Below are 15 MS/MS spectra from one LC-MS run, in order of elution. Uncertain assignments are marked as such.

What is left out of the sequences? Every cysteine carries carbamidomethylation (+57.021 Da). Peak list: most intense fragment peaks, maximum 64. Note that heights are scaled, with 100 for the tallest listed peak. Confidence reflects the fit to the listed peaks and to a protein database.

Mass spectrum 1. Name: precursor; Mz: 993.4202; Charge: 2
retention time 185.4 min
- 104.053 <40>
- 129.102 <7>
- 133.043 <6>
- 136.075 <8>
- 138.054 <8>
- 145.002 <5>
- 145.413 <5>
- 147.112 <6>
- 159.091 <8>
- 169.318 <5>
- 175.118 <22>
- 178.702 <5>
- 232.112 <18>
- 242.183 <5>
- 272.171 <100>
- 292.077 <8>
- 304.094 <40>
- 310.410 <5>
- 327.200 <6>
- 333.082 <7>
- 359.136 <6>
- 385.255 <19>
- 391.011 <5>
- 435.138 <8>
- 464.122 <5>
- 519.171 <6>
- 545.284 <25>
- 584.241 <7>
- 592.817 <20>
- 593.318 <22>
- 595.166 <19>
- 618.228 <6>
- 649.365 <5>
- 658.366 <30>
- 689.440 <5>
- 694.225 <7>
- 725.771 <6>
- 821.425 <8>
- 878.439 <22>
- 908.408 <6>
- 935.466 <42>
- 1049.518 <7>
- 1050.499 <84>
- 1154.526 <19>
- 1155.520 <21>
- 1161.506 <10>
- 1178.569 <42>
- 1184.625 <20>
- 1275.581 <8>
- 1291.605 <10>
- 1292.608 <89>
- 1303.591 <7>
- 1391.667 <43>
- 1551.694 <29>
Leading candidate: GDMMCVNQN(+0.98)GGYLCIPR
Confidence: firm
Share of listed intensity explained: 71% | Species: Homo sapiens
Assigned peaks: imm. M = 104.053, imm. C(cam) = 133.043, imm. Y = 136.075, y1 = 175.118, y2 = 272.171, MC internal = 292.077, b3 = 304.094, y3 = 385.255, b4 = 435.138, y4 = 545.284, b5 = 595.166, y5 = 658.366, b6 = 694.225, y6 = 821.425, y7 = 878.439, y8 = 935.466, y9 = 1050.499, y10 = 1178.569, y11-NH3 = 1275.581, y11 = 1292.608, y12 = 1391.667, y13 = 1551.694

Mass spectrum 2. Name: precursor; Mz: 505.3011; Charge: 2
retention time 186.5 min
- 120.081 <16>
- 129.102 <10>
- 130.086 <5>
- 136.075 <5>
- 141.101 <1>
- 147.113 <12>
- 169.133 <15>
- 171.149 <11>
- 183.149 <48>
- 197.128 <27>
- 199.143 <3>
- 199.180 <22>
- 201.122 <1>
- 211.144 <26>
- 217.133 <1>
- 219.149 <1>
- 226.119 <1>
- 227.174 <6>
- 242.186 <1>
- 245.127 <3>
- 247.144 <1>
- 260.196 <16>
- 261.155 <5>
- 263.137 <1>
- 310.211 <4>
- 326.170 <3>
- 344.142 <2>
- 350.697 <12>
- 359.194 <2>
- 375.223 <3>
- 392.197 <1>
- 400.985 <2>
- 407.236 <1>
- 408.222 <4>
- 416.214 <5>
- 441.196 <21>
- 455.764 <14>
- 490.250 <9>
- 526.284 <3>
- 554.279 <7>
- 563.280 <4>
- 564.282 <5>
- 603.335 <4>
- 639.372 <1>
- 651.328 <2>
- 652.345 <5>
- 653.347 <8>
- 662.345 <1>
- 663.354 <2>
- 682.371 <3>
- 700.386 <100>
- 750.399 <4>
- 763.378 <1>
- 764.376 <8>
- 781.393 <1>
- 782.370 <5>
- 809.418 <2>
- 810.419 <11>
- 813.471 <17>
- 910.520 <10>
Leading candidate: VPLPIN(+0.98)DLK
Confidence: firm
Share of listed intensity explained: 71% | Species: Homo sapiens
Assigned peaks: y1-H2O = 129.102, y1-NH3 = 130.086, y1 = 147.113, a2 = 169.133, PL-CO internal = 183.149, b2 = 197.128, PL internal = 211.144, y2-H2O = 242.186, y2 = 260.196, b3 = 310.211, PIN(+0.98) internal = 326.170, IN(+0.98)D internal = 344.142, y6++ = 350.697, y3 = 375.223, y7++ = 407.236, PIN(+0.98)D internal = 441.196, y8++ = 455.764, y4 = 490.250, PIN(+0.98)DL internal = 554.279, y5 = 603.335, y6-H2O = 682.371, y6 = 700.386, b7 = 750.399, y7 = 813.471, y8 = 910.520
Likely interfering peptide: VVFVFGPDK [z=2] - b2 = 199.143, y3 = 359.194, y4 = 416.214, y5 = 563.280, y6 = 662.345, y7 = 809.418

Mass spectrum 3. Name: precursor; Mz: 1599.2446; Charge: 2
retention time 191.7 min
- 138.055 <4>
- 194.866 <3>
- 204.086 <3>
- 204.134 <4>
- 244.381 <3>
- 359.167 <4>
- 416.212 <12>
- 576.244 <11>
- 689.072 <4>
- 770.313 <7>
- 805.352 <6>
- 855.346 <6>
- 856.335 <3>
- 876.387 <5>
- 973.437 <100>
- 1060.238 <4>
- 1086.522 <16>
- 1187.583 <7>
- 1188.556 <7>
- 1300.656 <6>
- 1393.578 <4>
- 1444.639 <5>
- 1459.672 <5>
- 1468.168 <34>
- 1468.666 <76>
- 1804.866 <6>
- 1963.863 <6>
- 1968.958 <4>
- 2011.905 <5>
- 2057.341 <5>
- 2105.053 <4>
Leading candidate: NFPPSQDASGDLYTTSSQLTLPATQCPDGK with an M+1 precursor
Confidence: good
Share of listed intensity explained: 79%
Assigned peaks: y2 = 204.134, b3 = 359.167, y4 = 416.212, y5 = 576.244, y7 = 805.352, y8 = 876.387, y9 = 973.437, y10 = 1086.522, y11 = 1187.583, y12 = 1300.656, y28-NH3++ = 1459.672, y28++ = 1468.168, y28++ 13C = 1468.666, y17 = 1804.866

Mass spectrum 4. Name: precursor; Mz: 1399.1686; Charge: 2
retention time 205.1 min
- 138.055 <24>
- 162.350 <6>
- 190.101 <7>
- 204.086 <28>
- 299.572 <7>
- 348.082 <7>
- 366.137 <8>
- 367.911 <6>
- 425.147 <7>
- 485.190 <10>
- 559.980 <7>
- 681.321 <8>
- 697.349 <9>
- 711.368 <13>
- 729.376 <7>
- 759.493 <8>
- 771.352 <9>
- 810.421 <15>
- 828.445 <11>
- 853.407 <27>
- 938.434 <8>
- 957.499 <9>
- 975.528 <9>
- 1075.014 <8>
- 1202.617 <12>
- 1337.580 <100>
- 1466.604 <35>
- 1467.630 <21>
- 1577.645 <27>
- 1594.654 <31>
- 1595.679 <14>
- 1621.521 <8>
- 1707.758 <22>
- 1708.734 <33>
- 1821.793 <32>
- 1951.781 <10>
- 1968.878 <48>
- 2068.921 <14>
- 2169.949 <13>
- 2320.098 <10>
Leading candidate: LLGADSATVFNIQEPEEETANQEYK with an M+1 precursor
Confidence: good
Share of listed intensity explained: 54% | Species: Homo sapiens
Assigned peaks: EPEE internal = 485.190, y5 = 681.321, b8-H2O = 711.368, b8 = 729.376, b9-H2O = 810.421, b9 = 828.445, y7 = 853.407, b10-H2O = 957.499, b10 = 975.528, y11 = 1337.580, y12 = 1466.604, y13-NH3 = 1577.645, y14 = 1707.758, y15 = 1821.793, y16 = 1968.878

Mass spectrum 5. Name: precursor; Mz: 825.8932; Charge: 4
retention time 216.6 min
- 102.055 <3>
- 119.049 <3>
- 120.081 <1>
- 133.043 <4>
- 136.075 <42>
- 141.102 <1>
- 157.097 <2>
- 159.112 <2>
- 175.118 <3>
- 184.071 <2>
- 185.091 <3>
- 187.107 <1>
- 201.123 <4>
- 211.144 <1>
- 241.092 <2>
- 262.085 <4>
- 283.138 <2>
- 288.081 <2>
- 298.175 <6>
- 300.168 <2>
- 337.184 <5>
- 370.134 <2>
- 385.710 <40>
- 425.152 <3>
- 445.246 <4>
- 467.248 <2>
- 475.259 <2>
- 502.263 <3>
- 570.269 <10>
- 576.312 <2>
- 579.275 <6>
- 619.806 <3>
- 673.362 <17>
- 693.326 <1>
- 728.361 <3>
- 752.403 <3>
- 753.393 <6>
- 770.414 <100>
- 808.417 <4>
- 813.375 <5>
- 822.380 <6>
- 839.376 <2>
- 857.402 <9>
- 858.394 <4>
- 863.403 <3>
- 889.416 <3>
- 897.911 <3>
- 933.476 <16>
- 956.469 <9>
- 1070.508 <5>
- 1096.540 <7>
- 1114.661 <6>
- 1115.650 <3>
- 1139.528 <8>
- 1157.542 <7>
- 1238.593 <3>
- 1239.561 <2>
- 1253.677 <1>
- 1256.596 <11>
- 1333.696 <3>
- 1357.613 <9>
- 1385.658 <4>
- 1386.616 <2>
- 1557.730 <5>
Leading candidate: SPIFGPEEVNSVEGNSVSITCYYPPTSVNR with an M+1 precursor
Confidence: good
Share of listed intensity explained: 78% | Species: Homo sapiens
Assigned peaks: imm. E = 102.055, imm. F = 120.081, imm. C(cam) = 133.043, imm. Y = 136.075, a2 = 157.097, SV-CO internal = 159.112, y1 = 175.118, b2 = 185.091, SV internal = 187.107, SI internal = 201.123, PI internal = 211.144, TC internal = 262.085, b3 = 298.175, y6++ = 337.184, y7++ = 385.710, b4 = 445.246, y8++ = 467.248, y4 = 475.259, b5 = 502.263, y5 = 576.312, y6 = 673.362, b7 = 728.361, y7-H2O = 752.403, y7-NH3 = 753.393, y7 = 770.414, b8 = 857.402, y8 = 933.476, b9 = 956.469, b10 = 1070.508, y9 = 1096.540, b11-H2O = 1139.528, b11 = 1157.542, b12-H2O = 1238.593, y11 = 1357.613, b13 = 1385.658, y13 = 1557.730

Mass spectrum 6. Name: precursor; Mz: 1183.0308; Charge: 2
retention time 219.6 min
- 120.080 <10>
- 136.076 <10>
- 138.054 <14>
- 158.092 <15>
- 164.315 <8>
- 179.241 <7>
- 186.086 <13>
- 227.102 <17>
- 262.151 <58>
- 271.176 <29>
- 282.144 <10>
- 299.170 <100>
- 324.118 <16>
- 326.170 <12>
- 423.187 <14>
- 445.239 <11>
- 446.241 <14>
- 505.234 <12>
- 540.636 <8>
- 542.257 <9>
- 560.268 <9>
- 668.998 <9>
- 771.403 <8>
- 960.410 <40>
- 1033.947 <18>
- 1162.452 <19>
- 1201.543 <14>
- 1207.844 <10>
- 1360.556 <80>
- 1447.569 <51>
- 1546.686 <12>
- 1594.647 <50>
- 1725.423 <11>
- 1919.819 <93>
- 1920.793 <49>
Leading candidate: NALFPEVFSPTPDENSDQN(+0.98)SR
Confidence: good
Share of listed intensity explained: 77% | Species: Homo sapiens
Assigned peaks: imm. F = 120.080, a2 = 158.092, b2 = 186.086, PE internal = 227.102, y2 = 262.151, a3 = 271.176, b3-NH3 = 282.144, b3 = 299.170, PEV internal = 326.170, b4 = 446.241, y4 = 505.234, PEVFS internal = 560.268, b7 = 771.403, y17++ = 960.410, y18++ = 1033.947, y10 = 1162.452, y12 = 1360.556, y13 = 1447.569, y14 = 1594.647, y17 = 1919.819

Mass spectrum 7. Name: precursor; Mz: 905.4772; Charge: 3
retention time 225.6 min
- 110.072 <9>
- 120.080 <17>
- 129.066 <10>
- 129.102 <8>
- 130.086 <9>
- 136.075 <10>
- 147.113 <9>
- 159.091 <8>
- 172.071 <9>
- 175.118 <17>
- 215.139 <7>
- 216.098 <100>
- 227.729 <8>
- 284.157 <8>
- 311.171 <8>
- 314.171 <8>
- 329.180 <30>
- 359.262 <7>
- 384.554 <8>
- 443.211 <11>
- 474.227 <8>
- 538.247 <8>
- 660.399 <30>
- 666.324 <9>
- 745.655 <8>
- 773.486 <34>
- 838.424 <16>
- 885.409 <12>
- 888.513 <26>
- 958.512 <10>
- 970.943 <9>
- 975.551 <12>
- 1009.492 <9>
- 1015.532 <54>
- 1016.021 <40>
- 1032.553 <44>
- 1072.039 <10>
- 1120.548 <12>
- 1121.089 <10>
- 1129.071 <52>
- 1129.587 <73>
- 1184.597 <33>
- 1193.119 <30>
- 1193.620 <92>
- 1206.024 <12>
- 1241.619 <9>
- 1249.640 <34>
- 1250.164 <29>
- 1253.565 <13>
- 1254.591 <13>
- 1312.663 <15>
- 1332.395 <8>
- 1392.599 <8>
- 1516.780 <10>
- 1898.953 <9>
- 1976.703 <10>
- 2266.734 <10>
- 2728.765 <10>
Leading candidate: TNIQNLN(+0.98)QLREDELGSDISALTLR
Confidence: tentative
Also possible: TNIQNLNQLREDELGSDISALTLR with an M+1 precursor - speculative; TNIQN(+0.98)LNQLREDELGSDISALTLR - speculative
Species: Homo sapiens
Assigned peaks under the best match: y1 = 175.118, LT internal = 215.139, b2 = 216.098, b3-H2O = 311.171, b3 = 329.180, y6 = 660.399, y7 = 773.486, y8 = 888.513, y17++ = 958.512, y9 = 975.551, y10-NH3 = 1015.532, y18++ = 1016.021, y10 = 1032.553, y20-NH3++ = 1121.089, y20++ = 1129.587, y21-H2O++ = 1184.597, y21++ = 1193.620, y22-NH3++ = 1241.619, y22++ = 1250.164, y17-NH3 = 1898.953

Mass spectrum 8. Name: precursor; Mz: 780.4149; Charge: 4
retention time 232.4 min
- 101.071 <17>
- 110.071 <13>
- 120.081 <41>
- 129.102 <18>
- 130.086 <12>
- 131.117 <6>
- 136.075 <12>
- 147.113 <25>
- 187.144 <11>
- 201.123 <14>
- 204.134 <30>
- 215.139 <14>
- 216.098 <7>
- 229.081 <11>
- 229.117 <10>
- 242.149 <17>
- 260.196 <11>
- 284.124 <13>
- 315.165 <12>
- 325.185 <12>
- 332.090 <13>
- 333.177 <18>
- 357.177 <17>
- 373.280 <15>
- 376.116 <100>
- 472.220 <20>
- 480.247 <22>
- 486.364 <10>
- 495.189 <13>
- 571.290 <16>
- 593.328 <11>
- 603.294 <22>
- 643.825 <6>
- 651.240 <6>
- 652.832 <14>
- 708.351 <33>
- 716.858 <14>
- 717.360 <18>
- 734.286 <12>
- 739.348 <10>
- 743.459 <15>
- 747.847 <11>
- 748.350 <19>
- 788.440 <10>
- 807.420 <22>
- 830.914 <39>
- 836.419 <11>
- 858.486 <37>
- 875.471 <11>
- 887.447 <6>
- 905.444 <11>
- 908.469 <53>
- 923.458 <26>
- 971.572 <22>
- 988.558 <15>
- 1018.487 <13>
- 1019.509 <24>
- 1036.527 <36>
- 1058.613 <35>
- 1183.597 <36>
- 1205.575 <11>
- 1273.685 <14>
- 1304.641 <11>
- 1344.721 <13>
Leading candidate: LQEQHLSSPQGVQLDIASQSLDQEILLK with an M+1 precursor
Confidence: good
Share of listed intensity explained: 44% | Species: Homo sapiens
Assigned peaks: imm. Q = 101.071, imm. H = 110.071, y1-H2O = 129.102, y1-NH3 = 130.086, y1 = 147.113, y3++ = 187.144, b2 = 242.149, y2 = 260.196, QLD internal = 357.177, y3 = 373.280, y4 = 486.364, b11++ = 603.294, b12-H2O++ = 643.825, b12++ = 652.832, b13-NH3++ = 708.351, b13++ = 716.858, b13++ 13C = 717.360, y6 = 743.459, b15++ = 830.914, b7 = 836.419, y7 = 858.486, b16++ = 887.447, b8-H2O = 905.444, b8 = 923.458, y8 = 971.572, y9 = 1058.613, b11 = 1205.575, y11 = 1273.685, b12 = 1304.641, y12 = 1344.721

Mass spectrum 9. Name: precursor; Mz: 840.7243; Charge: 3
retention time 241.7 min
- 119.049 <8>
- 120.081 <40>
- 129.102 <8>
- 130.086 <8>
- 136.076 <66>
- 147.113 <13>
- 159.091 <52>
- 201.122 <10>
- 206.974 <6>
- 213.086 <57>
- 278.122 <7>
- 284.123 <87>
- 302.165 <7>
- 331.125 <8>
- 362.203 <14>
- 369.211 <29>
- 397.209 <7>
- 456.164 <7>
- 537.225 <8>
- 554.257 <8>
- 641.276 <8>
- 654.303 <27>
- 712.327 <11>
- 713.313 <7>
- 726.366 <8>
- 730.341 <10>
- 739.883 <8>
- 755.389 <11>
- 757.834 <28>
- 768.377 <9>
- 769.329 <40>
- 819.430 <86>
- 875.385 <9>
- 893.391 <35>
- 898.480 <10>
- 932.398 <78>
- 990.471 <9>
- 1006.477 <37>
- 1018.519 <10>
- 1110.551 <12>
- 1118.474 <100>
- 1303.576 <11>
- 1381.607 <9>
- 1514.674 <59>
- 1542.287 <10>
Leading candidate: QGADTVSAYIPDAIWYDYESGAK
Confidence: good
Share of listed intensity explained: 72% | Species: Homo sapiens
Assigned peaks: y1-H2O = 129.102, y1-NH3 = 130.086, imm. Y = 136.076, y1 = 147.113, imm. W = 159.091, y2-NH3 = 201.122, PD internal = 213.086, PDA internal = 284.123, y4 = 362.203, IPDA internal = 397.209, b5-NH3 = 456.164, b6-H2O = 554.257, b7-H2O = 641.276, y6 = 654.303, b8-H2O = 712.327, b8-NH3 = 713.313, b8 = 730.341, y13++ = 757.834, y7 = 769.329, b9-H2O = 875.385, b9 = 893.391, y8 = 932.398, b10 = 1006.477, y9 = 1118.474, y13 = 1514.674

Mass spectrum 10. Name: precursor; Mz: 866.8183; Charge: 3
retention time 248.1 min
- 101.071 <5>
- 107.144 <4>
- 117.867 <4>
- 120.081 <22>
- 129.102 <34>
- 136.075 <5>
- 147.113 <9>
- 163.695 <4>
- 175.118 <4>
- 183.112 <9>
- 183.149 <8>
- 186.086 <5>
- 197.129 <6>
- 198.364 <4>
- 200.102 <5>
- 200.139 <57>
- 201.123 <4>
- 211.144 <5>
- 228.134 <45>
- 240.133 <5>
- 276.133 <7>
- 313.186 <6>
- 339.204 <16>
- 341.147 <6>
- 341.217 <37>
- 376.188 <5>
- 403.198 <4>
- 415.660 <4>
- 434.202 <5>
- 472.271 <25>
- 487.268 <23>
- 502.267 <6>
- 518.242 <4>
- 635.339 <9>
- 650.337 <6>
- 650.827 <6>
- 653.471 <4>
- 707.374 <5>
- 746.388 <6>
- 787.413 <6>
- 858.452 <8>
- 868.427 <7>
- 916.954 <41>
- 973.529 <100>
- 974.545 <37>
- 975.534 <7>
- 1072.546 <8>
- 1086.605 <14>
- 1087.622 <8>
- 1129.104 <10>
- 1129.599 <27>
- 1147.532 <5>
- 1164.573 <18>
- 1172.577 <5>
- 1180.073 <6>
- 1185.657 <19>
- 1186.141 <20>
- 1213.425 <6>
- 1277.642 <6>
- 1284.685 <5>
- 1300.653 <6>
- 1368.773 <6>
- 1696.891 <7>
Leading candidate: NLISAFQKPDQGIVIPLQYPVEK with an M+1 precursor
Confidence: fair
Also possible: NLISAFQKPDQ(+0.98)GIVIPLQYPVEK - speculative; NLISAFQ(+0.98)KPDQGIVIPLQYPVEK - speculative
Species: Homo sapiens
Assigned peaks under the best match: imm. Q = 101.071, imm. F = 120.081, y1-H2O = 129.102, imm. Y = 136.075, y1 = 147.113, IS-H2O internal = 183.112, IP-CO internal = 183.149, QG internal = 186.086, PV internal = 197.129, a2 = 200.139, IS internal = 201.123, IP internal = 211.144, b2 = 228.134, FQ internal = 276.133, PLQ internal = 339.204, b3 = 341.217, SAFQ internal = 434.202, y4 = 472.271, y8++ = 487.268, PLQY internal = 502.267, y5 = 635.339, b12++ = 650.337, y7-H2O = 858.452, y8 = 973.529, y9 = 1086.605, y20++ = 1129.104, y20++ 13C = 1129.599, y21++ = 1185.657

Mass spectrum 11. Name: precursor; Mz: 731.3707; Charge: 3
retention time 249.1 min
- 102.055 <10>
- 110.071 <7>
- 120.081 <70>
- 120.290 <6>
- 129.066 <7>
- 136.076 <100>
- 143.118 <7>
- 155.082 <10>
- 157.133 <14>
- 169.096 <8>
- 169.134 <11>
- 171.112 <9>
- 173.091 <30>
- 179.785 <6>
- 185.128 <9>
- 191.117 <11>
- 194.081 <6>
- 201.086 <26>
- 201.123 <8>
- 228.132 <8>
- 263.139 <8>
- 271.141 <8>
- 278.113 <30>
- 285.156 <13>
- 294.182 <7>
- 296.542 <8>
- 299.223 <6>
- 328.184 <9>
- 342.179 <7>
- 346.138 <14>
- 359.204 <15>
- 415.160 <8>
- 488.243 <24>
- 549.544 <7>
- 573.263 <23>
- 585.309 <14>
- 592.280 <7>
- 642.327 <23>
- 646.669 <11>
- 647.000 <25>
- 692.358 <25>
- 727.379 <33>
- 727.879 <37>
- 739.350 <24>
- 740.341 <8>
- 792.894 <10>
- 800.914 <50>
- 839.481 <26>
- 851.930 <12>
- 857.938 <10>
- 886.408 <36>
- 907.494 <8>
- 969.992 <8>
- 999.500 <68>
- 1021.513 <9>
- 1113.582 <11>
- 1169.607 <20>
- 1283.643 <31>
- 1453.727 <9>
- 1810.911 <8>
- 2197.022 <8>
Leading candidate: EAYNLFAVNGILFNHESPR with an M+1 precursor
Confidence: good
Share of listed intensity explained: 69% | Species: Homo sapiens
Assigned peaks: a1 = 102.055, imm. H = 110.071, imm. F = 120.081, imm. Y = 136.076, AV-CO internal = 143.118, AV internal = 171.112, a2 = 173.091, b2 = 201.086, NL internal = 228.132, VNG internal = 271.141, YN internal = 278.113, AVN internal = 285.156, y3-NH3 = 342.179, b3-H2O = 346.138, y3 = 359.204, y4 = 488.243, b5-H2O = 573.263, y10++ = 585.309, y11++ = 642.327, y13++ = 727.379, y13++ 13C = 727.879, y6 = 739.350, y14++ = 800.914, y7 = 886.408, y8 = 999.500, y10 = 1169.607, y11 = 1283.643, y16-NH3 = 1810.911

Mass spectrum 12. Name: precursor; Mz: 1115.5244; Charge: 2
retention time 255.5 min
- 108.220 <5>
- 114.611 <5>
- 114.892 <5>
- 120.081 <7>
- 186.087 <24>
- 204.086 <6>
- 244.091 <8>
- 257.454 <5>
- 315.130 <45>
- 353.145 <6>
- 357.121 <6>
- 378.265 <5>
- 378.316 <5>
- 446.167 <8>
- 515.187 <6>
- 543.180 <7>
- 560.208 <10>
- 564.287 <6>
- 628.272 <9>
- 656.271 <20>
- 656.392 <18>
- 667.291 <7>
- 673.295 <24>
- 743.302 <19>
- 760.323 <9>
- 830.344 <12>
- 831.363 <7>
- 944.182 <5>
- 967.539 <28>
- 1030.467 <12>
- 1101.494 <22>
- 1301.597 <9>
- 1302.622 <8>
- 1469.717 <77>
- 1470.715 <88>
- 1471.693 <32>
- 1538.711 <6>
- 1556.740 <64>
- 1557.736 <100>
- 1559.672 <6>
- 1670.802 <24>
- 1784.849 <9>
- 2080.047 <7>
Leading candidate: ANEMNISPASLASLYEEDFK with an M+1 precursor
Confidence: good
Share of listed intensity explained: 73% | Species: Homo sapiens
Assigned peaks: imm. F = 120.081, b2 = 186.087, NE internal = 244.091, b3 = 315.130, b4 = 446.167, b5-NH3 = 543.180, b5 = 560.208, b6-NH3 = 656.271, y5 = 667.291, b6 = 673.295, b7-NH3 = 743.302, b7 = 760.323, y6 = 830.344, y8 = 1030.467, y9 = 1101.494, y11 = 1301.597, y13 = 1469.717, y13 13C = 1470.715, y14-H2O = 1538.711, y14 = 1556.740, y14 13C = 1557.736

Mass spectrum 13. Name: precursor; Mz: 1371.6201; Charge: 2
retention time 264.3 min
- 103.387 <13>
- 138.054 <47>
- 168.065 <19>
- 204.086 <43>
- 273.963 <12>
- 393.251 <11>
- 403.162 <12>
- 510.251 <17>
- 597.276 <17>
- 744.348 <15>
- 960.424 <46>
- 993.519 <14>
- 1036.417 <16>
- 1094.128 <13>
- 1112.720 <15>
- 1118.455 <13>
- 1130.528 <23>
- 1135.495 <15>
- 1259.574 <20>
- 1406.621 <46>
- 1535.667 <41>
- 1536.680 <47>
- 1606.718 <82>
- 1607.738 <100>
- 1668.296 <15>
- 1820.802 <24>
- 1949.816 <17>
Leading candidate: IYNCELENVAEFEGLTDFSDTFK with an M+1 precursor
Confidence: good
Share of listed intensity explained: 54% | Species: Homo sapiens
Assigned peaks: CEL internal = 403.162, y4 = 510.251, y5 = 597.276, y6 = 744.348, y8 = 960.424, b8 = 1036.417, b9-NH3 = 1118.455, y10 = 1130.528, b9 = 1135.495, y11 = 1259.574, y12 = 1406.621, y13 = 1535.667, y13 13C = 1536.680, y14 = 1606.718

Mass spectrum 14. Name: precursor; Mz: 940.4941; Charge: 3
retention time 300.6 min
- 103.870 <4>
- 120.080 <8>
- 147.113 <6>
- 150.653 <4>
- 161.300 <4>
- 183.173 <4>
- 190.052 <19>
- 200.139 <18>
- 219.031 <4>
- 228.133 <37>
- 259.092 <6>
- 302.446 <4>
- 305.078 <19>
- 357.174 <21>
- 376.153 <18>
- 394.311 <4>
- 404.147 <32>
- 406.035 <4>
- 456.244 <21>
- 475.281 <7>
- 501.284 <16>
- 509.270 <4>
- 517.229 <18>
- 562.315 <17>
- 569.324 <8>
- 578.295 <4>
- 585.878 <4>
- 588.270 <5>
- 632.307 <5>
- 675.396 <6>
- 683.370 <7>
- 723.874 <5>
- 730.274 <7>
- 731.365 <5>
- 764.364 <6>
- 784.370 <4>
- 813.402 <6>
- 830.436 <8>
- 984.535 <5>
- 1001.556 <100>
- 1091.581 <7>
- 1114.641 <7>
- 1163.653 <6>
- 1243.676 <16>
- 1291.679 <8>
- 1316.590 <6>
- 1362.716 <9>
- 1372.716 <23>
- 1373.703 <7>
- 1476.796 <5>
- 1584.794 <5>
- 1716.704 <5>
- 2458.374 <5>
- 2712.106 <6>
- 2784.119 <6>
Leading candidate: NLEVLNFFNNQIEELPTQISSLQK with an M+1 precursor
Confidence: good
Share of listed intensity explained: 57% | Species: Homo sapiens
Assigned peaks: imm. F = 120.080, y1 = 147.113, a2 = 200.139, b2 = 228.133, EE internal = 259.092, b3 = 357.174, b4 = 456.244, y4 = 475.281, y9++ = 501.284, y5 = 562.315, b5 = 569.324, y6 = 675.396, b6 = 683.370, b7-NH3 = 813.402, b7 = 830.436, y9-NH3 = 984.535, y9 = 1001.556, y10 = 1114.641, y11 = 1243.676, y12 = 1372.716

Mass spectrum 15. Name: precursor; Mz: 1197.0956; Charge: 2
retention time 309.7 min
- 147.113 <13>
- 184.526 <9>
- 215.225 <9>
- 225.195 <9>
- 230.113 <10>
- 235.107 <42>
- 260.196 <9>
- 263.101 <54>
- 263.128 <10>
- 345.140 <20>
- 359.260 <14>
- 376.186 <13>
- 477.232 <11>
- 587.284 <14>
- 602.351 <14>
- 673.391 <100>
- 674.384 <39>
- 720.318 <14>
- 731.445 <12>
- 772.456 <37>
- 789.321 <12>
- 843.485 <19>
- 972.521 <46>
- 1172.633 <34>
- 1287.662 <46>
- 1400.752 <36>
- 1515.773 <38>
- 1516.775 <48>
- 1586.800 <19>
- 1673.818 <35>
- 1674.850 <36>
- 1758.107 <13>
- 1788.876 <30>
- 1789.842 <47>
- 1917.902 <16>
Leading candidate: N(+0.98)FLTQDSADLDSIEAVANEVLK
Confidence: firm
Share of listed intensity explained: 78% | Species: Homo sapiens
Assigned peaks: y1 = 147.113, TQ internal = 230.113, a2 = 235.107, y2 = 260.196, b2 = 263.101, TQD internal = 345.140, y3 = 359.260, b3 = 376.186, b4 = 477.232, b5-H2O = 587.284, y5 = 602.351, y6 = 673.391, b6 = 720.318, y7 = 772.456, b7-H2O = 789.321, y8 = 843.485, y9 = 972.521, y11 = 1172.633, y12 = 1287.662, y13 = 1400.752, y14 = 1515.773, y14 13C = 1516.775, y15 = 1586.800, y16 = 1673.818, y17 = 1788.876

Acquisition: Species sampled: Homo sapiens. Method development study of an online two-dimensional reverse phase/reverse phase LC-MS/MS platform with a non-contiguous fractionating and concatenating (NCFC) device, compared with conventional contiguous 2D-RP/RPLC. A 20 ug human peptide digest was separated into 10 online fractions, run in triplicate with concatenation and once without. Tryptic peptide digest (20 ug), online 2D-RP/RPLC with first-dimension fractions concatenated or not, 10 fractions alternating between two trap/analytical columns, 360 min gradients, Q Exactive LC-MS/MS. Recorded for this sample: fraction: 07. Enzyme: trypsin. Which fragmentation method? HCD.